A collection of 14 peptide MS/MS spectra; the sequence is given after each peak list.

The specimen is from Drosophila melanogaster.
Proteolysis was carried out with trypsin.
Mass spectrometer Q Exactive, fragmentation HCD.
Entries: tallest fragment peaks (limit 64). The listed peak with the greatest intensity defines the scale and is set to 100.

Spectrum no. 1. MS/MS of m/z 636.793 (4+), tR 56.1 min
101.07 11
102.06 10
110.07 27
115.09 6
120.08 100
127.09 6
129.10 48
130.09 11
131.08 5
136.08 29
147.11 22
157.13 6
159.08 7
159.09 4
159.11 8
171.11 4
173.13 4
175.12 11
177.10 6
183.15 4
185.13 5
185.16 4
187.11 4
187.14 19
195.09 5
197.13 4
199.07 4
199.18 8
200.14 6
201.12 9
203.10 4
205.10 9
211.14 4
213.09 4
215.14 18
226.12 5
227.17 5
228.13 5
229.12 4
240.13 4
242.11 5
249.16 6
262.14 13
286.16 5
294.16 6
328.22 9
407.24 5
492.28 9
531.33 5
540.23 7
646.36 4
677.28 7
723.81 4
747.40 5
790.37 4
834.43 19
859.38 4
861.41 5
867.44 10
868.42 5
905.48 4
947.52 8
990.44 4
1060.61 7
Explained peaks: y1+ +K = 147.11 | y2+ +D = 262.14 | y4+ +YD = 540.23 | y5+ +H = 677.28 | y6+ +I = 790.37 | y7+ +A = 861.41 | y8+ +E = 990.44 | b2+ +FG = 205.10 | y1-H2O+ = 129.10 | y1-NH3+ = 130.09 | y14-NH3++ = 859.38 | a2+ = 177.10 | internal GT-CO = 131.08 | internal AI-CO = 157.13 | internal GT = 159.08 | internal AI = 185.13 | internal DL-CO = 201.12 | internal DL = 229.12 | E immonium = 102.06 | H immonium = 110.07 | F immonium = 120.08 | Y immonium = 136.08
Proposed sequence: FGTEDLFKEDDKEEAIHYDDK
Conf.: very likely
Other candidates: none found
Matched intensity: 55%
Neutral mass: 2543.143 Da

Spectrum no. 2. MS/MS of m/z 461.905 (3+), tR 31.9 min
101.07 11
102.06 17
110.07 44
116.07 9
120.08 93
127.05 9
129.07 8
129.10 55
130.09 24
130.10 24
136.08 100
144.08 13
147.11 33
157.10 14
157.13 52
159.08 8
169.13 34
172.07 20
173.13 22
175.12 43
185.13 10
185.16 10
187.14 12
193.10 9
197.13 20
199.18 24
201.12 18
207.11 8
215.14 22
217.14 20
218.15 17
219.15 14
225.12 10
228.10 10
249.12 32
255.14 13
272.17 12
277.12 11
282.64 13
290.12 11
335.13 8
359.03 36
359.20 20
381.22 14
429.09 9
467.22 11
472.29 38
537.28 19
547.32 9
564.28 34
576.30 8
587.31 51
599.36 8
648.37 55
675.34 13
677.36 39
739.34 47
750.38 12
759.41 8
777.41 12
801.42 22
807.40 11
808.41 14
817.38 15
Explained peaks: y1+ +K = 147.11 | y2+ +A = 218.15 | y3+ +Y = 381.22 | y7+ = 808.41 | y9++ +HQ = 537.28 | b2+ +VG = 157.10 | y1-NH3+ = 130.09 | y2-NH3+ = 201.12 | a2+ = 129.10 | Q immonium = 101.07 | H immonium = 110.07 | Y immonium = 136.08
Proposed sequence: VGPGHQVNDVYAK
Conf.: near certain
Other candidates: none found
Matched intensity: 25%
Neutral mass: 1382.693 Da

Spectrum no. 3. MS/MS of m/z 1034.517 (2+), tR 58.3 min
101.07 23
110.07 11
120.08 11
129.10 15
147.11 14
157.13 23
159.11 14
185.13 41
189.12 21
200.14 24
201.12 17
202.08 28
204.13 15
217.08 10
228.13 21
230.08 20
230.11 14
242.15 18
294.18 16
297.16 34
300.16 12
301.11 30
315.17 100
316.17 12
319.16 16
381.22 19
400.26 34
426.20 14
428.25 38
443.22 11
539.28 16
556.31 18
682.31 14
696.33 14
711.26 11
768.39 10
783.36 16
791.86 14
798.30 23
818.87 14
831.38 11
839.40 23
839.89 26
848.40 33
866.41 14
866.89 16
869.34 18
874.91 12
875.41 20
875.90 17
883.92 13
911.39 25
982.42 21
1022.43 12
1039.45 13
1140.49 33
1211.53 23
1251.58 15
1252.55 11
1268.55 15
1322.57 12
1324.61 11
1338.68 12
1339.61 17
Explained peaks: y2+ +AV = 189.12 | b2+ +LS = 201.12 | b3+ +N = 315.17 | b4+ +L = 428.25 | b5+ +Q = 556.31 | b12+ = 1338.68 | b15++ +QND = 848.40 | b16++ +A = 883.92 | b3-H2O+ = 297.16 | b5-NH3+ = 539.28 | b7-NH3+ = 768.39 | b15-H2O++ = 839.40 | b15-NH3++ = 839.89 | b16-H2O++ = 874.91 | b16-NH3++ = 875.41 | a4+ = 400.26 | internal DAL = 300.16 | internal NDA = 301.11 | internal SNLQ = 443.22 | Q immonium = 101.07 | H immonium = 110.07
Proposed sequence: LSNLQTQLSHESQNDALAV
Conf.: very likely
Other candidates: none found
Matched intensity: 41%
Source protein: DNA-directed RNA polymerase II subunit RPB3 (Polr2C, O97183)
Residues: 257-275
Neutral mass: 2067.019 Da

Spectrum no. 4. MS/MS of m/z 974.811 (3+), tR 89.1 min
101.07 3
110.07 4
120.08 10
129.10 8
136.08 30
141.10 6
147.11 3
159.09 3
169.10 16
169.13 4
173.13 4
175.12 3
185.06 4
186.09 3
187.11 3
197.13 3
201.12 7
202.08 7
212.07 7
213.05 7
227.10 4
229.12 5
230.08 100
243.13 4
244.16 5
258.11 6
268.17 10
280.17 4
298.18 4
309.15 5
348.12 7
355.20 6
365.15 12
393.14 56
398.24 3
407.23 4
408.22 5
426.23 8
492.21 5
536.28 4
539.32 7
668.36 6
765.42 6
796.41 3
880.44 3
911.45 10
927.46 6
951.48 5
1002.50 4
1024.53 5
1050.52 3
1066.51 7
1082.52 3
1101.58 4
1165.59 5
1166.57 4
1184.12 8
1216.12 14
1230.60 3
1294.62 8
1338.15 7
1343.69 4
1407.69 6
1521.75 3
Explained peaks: y1+ +K = 147.11 | y3+ +M(+15.99)L = 407.23 | y4+ +E = 536.28 | y6+ +TK = 765.42 | y7+ +D = 880.44 | y8+ +A = 951.48 | y9+ +D = 1066.51 | y10+ +V = 1165.59 | y11+ +E = 1294.62 | y12+ +I = 1407.69 | y19++ = 1082.52 | y22++ +PAV = 1216.12 | b2+ +DN = 230.08 | b3+ +Y = 393.14 | b4+ +V = 492.21 | y1-H2O+ = 129.10 | y10-CH4SO+ = 1101.58 | y22-CH4SO++ = 1184.12 | b2-H2O+ = 212.07 | b2-NH3+ = 213.05 | a2+ = 202.08 | a3+ = 365.15 | internal PA-CO = 141.10 | internal PA = 169.10 | internal VP-CO = 169.13 | internal VS = 187.11 | internal VP = 197.13 | internal DI-CO = 201.12 | internal DI = 229.12 | internal LE = 243.13 | internal EQ = 258.11 | internal VPA = 268.17 | internal PAVS = 355.20 | internal PAVSA = 426.23 | internal PAVSAL = 539.32 | Q immonium = 101.07 | Y immonium = 136.08
Proposed sequence: DNYVPAVSALEQDIIEVDADTKEM(+15.99)LK
Conf.: near certain
Other candidates: none found
Matched intensity: 76%
Source protein: Small ribosomal subunit protein eS17 (RpS17, P17704)
Residues: 82-107
Neutral mass: 2921.411 Da

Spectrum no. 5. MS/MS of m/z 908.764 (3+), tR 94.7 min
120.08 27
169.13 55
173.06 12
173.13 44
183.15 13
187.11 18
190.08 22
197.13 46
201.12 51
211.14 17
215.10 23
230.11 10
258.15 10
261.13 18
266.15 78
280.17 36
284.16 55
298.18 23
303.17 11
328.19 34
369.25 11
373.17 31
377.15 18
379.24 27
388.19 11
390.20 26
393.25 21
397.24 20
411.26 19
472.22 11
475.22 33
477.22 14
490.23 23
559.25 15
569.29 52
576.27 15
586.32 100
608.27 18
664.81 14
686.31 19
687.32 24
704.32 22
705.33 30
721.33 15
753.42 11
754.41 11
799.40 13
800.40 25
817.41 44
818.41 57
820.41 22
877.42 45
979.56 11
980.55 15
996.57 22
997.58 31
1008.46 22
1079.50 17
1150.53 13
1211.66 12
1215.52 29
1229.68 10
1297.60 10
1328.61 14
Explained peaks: y6+ = 721.33 | y7+ +V = 820.41 | y8+ +G = 877.42 | y9+ +M = 1008.46 | y10+ +A = 1079.50 | y11+ +A = 1150.53 | y12+ +F = 1297.60 | b2+ +SV = 187.11 | b11+ = 1215.52 | b11++ = 608.27 | b12+ +I = 1328.61 | b12++ = 664.81 | y4-NH3++ = 230.11 | b13-H2O++ = 705.33 | F immonium = 120.08
Proposed sequence: SVLDDHTDNFAIVFAAMGVNMETAR
Conf.: very likely
Other candidates: none found
Matched intensity: 19%
Source protein: V-type proton ATPase subunit B (Vha55, P31409)
Residues: 198-222
Neutral mass: 2723.270 Da

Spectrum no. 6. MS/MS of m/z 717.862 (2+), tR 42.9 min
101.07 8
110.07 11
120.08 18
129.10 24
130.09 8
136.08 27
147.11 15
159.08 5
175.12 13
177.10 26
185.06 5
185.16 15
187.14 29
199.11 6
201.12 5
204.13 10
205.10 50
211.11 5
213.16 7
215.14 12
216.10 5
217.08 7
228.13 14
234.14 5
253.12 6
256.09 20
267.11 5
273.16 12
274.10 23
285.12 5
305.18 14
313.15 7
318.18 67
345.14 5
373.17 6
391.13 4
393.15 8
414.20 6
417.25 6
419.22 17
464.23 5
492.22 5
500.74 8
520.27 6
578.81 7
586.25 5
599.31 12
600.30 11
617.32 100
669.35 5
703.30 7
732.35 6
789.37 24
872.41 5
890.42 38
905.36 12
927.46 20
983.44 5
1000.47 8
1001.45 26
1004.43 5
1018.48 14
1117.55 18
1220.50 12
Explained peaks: y1+ +K = 147.11 | y2+ +G = 204.13 | y3+ +T = 305.18 | y4+ +N = 419.22 | y5+ +T = 520.27 | y6+ +P = 617.32 | y7+ +D = 732.35 | y8+ +G = 789.37 | y9+ +T = 890.42 | y10+ +Q = 1018.48 | y11+ +V = 1117.55 | b2+ +GF = 205.10 | b3+ +I = 318.18 | b4+ +V = 417.25 | y1-H2O+ = 129.10 | y1-NH3+ = 130.09 | y6-H2O+ = 599.31 | y6-NH3+ = 600.30 | y9-H2O+ = 872.41 | y10-H2O+ = 1000.47 | y10-NH3+ = 1001.45 | y10-H2O++ = 500.74 | a2+ = 177.10 | internal TG = 159.08 | internal IV-CO = 185.16 | internal PT = 199.11 | internal IV = 213.16 | internal TN = 216.10 | internal VQ = 228.13 | internal TGD-H2O = 256.09 | internal TGD = 274.10 | internal PTN = 313.15 | internal PTNT = 414.20 | Q immonium = 101.07 | F immonium = 120.08
Proposed sequence: GFIVQTGDPTNTGK
Conf.: near certain
Other candidates: none found
Matched intensity: 71%
Neutral mass: 1433.709 Da

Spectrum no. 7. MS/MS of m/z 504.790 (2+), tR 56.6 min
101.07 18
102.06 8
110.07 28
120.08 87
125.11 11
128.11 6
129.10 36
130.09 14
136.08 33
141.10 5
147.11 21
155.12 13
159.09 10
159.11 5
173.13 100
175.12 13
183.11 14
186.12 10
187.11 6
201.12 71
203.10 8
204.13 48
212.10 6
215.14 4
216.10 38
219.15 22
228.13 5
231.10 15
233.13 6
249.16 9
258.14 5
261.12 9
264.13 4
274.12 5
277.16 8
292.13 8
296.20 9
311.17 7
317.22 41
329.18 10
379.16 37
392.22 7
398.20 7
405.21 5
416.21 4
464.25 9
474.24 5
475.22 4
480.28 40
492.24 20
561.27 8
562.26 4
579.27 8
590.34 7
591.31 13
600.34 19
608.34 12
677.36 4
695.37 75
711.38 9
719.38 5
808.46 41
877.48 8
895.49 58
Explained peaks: y1+ +K = 147.11 | y2+ +G = 204.13 | y3+ +L = 317.22 | y4+ +Y = 480.28 | y5+ +Q = 608.34 | y6+ +S = 695.37 | y7+ +L = 808.46 | y8+ +S = 895.49 | b2+ +LS = 201.12 | y1-H2O+ = 129.10 | y1-NH3+ = 130.09 | y2-H2O+ = 186.12 | y2-NH3+ = 187.11 | y5-NH3+ = 591.31 | y6-H2O+ = 677.36 | y8-H2O+ = 877.48 | b2-H2O+ = 183.11 | b3-H2O+ = 296.20 | a2+ = 173.13 | internal SQ = 216.10 | internal YL-CO = 249.16 | internal QY-CO = 264.13 | internal YL = 277.16 | internal QY = 292.13 | internal LSQ-H2O = 311.17 | internal LSQ = 329.18 | internal SQY = 379.16 | internal QYL = 405.21 | internal SLSQ = 416.21 | internal LSQY = 492.24 | Q immonium = 101.07 | Y immonium = 136.08
Proposed sequence: LSLSQYLGK
Conf.: near certain
Other candidates: none found
Matched intensity: 69%
Source protein: thioredoxin-dependent peroxiredoxin (Prx4, Q9V3Q4)
Residues: 72-80
Neutral mass: 1007.565 Da

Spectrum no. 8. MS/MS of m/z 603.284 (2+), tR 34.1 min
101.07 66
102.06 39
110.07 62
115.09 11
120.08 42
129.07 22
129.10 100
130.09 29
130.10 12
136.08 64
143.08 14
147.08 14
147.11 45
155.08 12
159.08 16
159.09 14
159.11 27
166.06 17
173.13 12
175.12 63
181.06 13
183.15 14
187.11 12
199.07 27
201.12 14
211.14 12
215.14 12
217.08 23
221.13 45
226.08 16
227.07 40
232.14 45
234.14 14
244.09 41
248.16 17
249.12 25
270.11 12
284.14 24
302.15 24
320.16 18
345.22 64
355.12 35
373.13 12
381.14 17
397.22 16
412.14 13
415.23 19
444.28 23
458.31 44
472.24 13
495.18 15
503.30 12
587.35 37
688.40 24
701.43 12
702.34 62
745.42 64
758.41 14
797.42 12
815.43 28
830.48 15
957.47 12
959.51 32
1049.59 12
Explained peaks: y1+ +R = 175.12 | y7+ = 815.43 | b7+ = 702.34 | y7-H2O+ = 797.42 | b3-H2O+ = 244.09 | b4-H2O+ = 373.13 | a2+ = 147.08 | E immonium = 102.06
Proposed sequence: SSSELPTDVDR
Conf.: very likely
Other candidates: none found
Matched intensity: 16%
Source protein: Protein chiffon (chif, Q9NK54)
Residues: 542-552
Neutral mass: 1204.553 Da

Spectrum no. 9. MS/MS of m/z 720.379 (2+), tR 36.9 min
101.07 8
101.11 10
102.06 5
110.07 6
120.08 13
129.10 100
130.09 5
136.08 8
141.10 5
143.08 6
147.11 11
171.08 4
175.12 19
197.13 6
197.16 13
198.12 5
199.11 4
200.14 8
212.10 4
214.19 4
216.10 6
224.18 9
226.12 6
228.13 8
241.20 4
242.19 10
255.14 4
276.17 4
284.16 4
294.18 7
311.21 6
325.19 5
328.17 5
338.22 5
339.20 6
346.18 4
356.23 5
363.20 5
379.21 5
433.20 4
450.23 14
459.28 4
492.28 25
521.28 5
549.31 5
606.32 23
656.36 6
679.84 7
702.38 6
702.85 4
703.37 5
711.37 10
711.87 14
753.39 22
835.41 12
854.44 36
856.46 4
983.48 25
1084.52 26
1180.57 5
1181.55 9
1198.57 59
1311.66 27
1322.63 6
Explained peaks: y1+ +R = 175.12 | y2+ +T = 276.17 | y3+ +S = 363.20 | y4+ +S = 450.23 | y6+ +GV = 606.32 | y7+ +F = 753.39 | y8+ +T = 854.44 | y9+ +E = 983.48 | y10+ +T = 1084.52 | y11+ +N = 1198.57 | y12+ +L = 1311.66 | b2+ +KL = 242.19 | b3+ +N = 356.23 | y3-NH3+ = 346.18 | y4-NH3+ = 433.20 | y11-H2O+ = 1180.57 | y11-NH3+ = 1181.55 | b2-H2O+ = 224.18 | b3-H2O+ = 338.22 | b3-NH3+ = 339.20 | a1+ = 101.11 | a2+ = 214.19 | precursor-H2O++ = 711.37 | precursor-NH3++ = 711.87 | internal LN-CO = 200.14 | internal NT = 216.10 | internal LN = 228.13 | E immonium = 102.06 | F immonium = 120.08
Proposed sequence: KLNTETFGVSSTR
Conf.: near certain
Other candidates: none found
Matched intensity: 55%
Source protein: Trailer hitch, isoform H (tral, M9PF20)
Residues: 527-539
Neutral mass: 1438.743 Da

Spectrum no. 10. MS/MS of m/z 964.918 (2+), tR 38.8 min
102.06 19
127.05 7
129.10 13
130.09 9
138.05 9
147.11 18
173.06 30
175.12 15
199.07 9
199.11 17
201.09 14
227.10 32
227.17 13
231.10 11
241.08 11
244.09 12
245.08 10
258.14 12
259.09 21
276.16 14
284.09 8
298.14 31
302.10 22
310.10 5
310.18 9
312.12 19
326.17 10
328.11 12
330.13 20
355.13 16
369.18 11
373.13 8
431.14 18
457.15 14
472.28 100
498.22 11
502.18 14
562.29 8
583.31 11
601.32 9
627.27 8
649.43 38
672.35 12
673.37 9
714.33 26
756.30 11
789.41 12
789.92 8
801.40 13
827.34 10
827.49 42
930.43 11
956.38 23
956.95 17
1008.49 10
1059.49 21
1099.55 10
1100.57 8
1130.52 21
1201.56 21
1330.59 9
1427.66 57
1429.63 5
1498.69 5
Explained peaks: y1+ +K = 147.11 | y2+ +E = 276.16 | y4+ +PV = 472.28 | y5+ +E = 601.32 | y6+ +A = 672.35 | y7+ +E = 801.40 | y8+ +E = 930.43 | y9+ +E = 1059.49 | y10+ +A = 1130.52 | y11+ +A = 1201.56 | y12+ +E = 1330.59 | y13+ +P = 1427.66 | y13++ = 714.33 | y14+ +A = 1498.69 | b2+ +GD = 173.06 | b3+ +E = 302.10 | b4+ +E = 431.14 | b5+ +A = 502.18 | y1-H2O+ = 129.10 | y1-NH3+ = 130.09 | y2-H2O+ = 258.14 | y5-H2O+ = 583.31 | b3-H2O+ = 284.09 | internal PE-CO = 199.11 | internal EA = 201.09 | internal PE = 227.10 | internal EE-CO = 231.10 | internal EE-H2O = 241.08 | internal DE = 245.08 | internal EE = 259.09 | internal EAP = 298.14 | internal EEA-H2O = 312.12 | internal EPV = 326.17 | internal EEA = 330.13 | internal APEA = 369.18 | internal PEAAE = 498.22 | internal PEAAEE = 627.27 | E immonium = 102.06
Proposed sequence: GDEEAPEAAEEEAEPVEK
Conf.: near certain
Other candidates: none found
Matched intensity: 68%
Neutral mass: 1927.821 Da

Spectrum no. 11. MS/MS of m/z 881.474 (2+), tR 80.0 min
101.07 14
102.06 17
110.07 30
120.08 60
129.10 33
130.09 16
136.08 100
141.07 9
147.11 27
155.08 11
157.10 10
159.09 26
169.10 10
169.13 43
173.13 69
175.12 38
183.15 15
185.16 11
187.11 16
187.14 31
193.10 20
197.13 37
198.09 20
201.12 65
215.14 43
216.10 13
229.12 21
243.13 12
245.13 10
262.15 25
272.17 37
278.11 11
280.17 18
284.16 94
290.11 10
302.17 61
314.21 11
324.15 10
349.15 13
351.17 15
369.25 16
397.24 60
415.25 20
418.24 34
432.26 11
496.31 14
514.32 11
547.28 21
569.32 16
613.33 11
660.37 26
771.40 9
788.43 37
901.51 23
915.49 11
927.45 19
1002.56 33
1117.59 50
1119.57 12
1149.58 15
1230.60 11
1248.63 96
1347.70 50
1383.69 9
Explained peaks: y1+ +R = 175.12 | y2+ +S = 262.15 | y4+ +GV = 418.24 | y5+ +E = 547.28 | y6+ +L = 660.37 | y7+ +Q = 788.43 | y8+ +L = 901.51 | y9+ +T = 1002.56 | y10+ +D = 1117.59 | y11+ +M = 1248.63 | y12+ +V = 1347.70 | b2+ +SL = 201.12 | b3+ +T = 302.17 | b4+ +L = 415.25 | b5+ +V = 514.32 | y2-NH3+ = 245.13 | y7-NH3+ = 771.40 | b3-H2O+ = 284.16 | b4-H2O+ = 397.24 | b5-H2O+ = 496.31 | a2+ = 173.13 | internal GV-CO = 129.10 | internal GV = 157.10 | internal VS-H2O = 169.10 | internal VS = 187.11 | internal LT-CO = 187.14 | internal LT-H2O = 197.13 | internal LT = 215.14 | internal LE = 243.13 | internal TLV = 314.21 | Q immonium = 101.07 | E immonium = 102.06
Proposed sequence: SLTLVMDTLQLEGVSR
Conf.: near certain
Other candidates: none found
Matched intensity: 62%
Source protein: Transcription termination factor, mitochondrial (mTTF, Q9V3F3)
Residues: 107-122
Neutral mass: 1760.933 Da

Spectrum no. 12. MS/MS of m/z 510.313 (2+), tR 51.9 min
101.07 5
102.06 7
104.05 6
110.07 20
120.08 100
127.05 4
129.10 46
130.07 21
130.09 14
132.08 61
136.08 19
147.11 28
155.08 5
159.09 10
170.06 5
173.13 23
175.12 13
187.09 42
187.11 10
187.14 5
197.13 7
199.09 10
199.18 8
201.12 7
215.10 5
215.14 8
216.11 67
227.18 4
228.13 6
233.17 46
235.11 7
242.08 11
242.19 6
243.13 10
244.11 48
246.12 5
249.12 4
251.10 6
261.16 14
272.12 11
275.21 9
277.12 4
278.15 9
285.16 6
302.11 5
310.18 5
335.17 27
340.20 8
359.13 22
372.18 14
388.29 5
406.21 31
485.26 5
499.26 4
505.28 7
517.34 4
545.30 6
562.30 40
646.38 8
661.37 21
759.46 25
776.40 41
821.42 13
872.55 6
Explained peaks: y1+ +K = 147.11 | y2+ +K = 275.21 | y3+ +L = 388.29 | y4+ +E = 517.34 | y5+ +E = 646.38 | y6+ +L = 759.46 | y7+ +L = 872.55 | b2+ +FL = 261.16 | y1-H2O+ = 129.10 | y1-NH3+ = 130.09 | a2+ = 233.17 | internal LEE = 372.18 | internal LLEE = 485.26 | E immonium = 102.06 | F immonium = 120.08
Proposed sequence: FLLEELKK
Conf.: very likely
Other candidates: none found
Matched intensity: 31%
Neutral mass: 1018.611 Da

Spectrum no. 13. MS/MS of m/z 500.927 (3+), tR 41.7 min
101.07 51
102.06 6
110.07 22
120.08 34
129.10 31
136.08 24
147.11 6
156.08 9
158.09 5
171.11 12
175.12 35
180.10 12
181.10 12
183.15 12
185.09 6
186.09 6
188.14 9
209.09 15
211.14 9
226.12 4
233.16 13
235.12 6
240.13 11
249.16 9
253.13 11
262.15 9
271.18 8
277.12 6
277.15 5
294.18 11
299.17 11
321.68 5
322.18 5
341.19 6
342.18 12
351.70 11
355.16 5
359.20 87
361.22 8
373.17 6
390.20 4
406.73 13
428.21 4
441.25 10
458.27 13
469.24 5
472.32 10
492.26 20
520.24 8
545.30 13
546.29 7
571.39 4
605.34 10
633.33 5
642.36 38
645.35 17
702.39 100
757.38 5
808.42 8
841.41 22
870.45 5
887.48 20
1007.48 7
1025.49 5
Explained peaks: y1+ +R = 175.12 | y2+ +S = 262.15 | y3+ +P = 359.20 | y3++ = 180.10 | y4+ +V = 458.27 | y5+ +S = 545.30 | y6+ +P = 642.36 | y6++ = 321.68 | y7+ +D = 757.38 | y1-NH3+ = 158.09 | y3-H2O+ = 341.19 | y3-NH3+ = 342.18 | y4-NH3+ = 441.25 | b2-H2O+ = 209.09 | b4-H2O+ = 469.24 | b7-H2O+ = 841.41 | b9-H2O+ = 1025.49 | a1+ = 102.06 | internal EKD-H2O = 355.16 | internal EKD = 373.17 | internal LFE = 390.20 | internal KDPS = 428.21 | internal FEKD = 520.24 | F immonium = 120.08
Proposed sequence: EPLFEKDPSVPSR
Conf.: near certain
Other candidates: none found
Matched intensity: 40%
Source protein: Cleavage and polyadenylation specificity factor subunit 5 (Cpsf5, Q0E8G6)
Residues: 61-73
Neutral mass: 1499.759 Da

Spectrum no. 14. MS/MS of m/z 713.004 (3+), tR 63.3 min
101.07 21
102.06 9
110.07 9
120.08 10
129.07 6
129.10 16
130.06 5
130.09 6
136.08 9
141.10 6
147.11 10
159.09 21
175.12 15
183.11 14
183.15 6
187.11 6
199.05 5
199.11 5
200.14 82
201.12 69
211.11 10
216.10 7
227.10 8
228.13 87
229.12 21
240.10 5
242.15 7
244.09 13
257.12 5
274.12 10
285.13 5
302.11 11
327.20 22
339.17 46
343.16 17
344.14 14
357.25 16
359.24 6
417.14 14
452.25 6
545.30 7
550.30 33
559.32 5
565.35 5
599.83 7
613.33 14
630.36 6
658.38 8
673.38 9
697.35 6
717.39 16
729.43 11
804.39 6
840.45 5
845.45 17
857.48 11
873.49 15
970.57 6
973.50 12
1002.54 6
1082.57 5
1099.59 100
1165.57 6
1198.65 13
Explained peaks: y1+ +K = 147.11 | y3+ +PI = 357.25 | y5+ +HA = 565.35 | y10+ = 1165.57 | y12++ +EV = 697.35 | y14++ +DV = 804.39 | b2+ +DL = 229.12 | b3+ +D = 344.14 | y1-H2O+ = 129.10 | y1-NH3+ = 130.09 | b2-H2O+ = 211.11 | a2+ = 201.12 | internal EVN = 343.16 | internal DWD = 417.14 | E immonium = 102.06 | H immonium = 110.07 | F immonium = 120.08 | W immonium = 159.09
Proposed sequence: DLDWDVEVNSFHDHAPIK
Conf.: very likely
Other candidates: none found
Matched intensity: 27%
Neutral mass: 2135.990 Da